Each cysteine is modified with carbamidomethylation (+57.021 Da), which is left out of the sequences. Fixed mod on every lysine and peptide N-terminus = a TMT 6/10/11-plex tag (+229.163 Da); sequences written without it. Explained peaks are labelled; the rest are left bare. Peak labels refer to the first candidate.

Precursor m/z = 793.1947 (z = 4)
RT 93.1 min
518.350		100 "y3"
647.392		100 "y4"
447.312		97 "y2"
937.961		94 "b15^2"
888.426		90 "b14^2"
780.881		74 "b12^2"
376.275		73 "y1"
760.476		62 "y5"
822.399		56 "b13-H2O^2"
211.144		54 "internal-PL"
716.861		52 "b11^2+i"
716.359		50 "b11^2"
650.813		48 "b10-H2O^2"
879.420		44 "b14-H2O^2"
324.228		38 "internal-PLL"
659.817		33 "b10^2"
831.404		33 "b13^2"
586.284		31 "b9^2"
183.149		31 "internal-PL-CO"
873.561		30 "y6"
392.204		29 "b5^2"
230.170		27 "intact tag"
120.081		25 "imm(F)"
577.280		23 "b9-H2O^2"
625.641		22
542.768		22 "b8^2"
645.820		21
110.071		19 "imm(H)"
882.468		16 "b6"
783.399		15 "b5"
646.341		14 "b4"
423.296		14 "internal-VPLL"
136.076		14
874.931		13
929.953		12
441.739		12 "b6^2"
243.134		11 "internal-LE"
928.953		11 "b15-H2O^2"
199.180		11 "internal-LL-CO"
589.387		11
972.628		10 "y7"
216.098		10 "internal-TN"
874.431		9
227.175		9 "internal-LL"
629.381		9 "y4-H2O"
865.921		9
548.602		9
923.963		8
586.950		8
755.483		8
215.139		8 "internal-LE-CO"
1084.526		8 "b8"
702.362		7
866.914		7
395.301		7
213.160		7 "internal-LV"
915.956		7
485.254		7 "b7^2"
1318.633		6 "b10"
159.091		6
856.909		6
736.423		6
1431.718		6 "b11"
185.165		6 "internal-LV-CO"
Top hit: AVMDHVSDSFLETNVPLLVLIEAAK
How sure: 99%
Modifications: only the fixed ones | Calculated mass: 3168.7510 Da | Protein's organism: Mus musculus | Measured neutral mass: 3168.750 Da | Residues the ladder does not order: A1-D4, P16-L18

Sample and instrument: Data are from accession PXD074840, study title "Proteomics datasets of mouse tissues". Origin (species): Mus musculus. Tissue lysis in RIPA, acetone precipitation, trypsin digestion, TMT11plex labelling, ZIC-HILIC glycopeptide enrichment; Vanquish Neo nanoLC, Orbitrap Exploris 240, DDA stepped HCD. The protease here was trypsin. For these measurements the instrument was Orbitrap Exploris 240 and fragmentation was done by HCD.